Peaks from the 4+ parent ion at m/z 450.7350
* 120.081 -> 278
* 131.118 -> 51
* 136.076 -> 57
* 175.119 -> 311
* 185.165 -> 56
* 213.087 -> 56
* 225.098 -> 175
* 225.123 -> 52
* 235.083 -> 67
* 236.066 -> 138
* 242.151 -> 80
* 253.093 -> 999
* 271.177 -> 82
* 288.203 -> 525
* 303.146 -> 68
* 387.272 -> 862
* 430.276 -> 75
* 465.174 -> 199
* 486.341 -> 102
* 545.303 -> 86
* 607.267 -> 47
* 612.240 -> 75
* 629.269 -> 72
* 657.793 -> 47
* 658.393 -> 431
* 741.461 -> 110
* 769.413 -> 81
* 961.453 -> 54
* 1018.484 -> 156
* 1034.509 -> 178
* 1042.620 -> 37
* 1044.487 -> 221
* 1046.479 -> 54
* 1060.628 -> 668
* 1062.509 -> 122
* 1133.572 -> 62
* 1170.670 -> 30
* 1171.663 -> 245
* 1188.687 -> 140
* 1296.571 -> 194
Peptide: DHPDFQYRPGTVVIR
Certainty: 99%
Lower-ranked matches: none close
Elemental formula: C81H122N24O23; Share of listed intensity explained: 72%; Cleavages seen: 10 of 14; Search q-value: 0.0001; Measured neutral mass: 1798.911 Da; Stretches of unproven order: D1-H2, P3-D4, Y7-R8, P9-G10
Peak identities: y1 (175.119), y2 (288.203), y3 (387.272), y4 (486.341), y7 (741.461), y9 (1060.628), y10 (1188.687), b2 (253.093), b4 (465.174), b5 (612.240), b10(2+) (607.267), b11(2+) (657.793), y2-NH3 (271.177), y9-H2O (1042.620), y10-H2O (1170.670), y10-NH3 (1171.663), b2-H2O (235.083), b11-H2O (1296.571), a2 (225.098), internal PD (213.087), F immonium (120.081), Y immonium (136.076)

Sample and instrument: Species in the dataset: Spodoptera frugiperda and Trichoplusia ni. Sample conditions: strain: High Five; material: cells; extract: tryptic peptides, high pH reversed-phase prefractionated; method: MaxQuant Andromeda peak list, HCD FTMS. Proteins were proteolysed with trypsin. Fragment peaks have been charge-reduced to 1+ wherever their charge could be determined.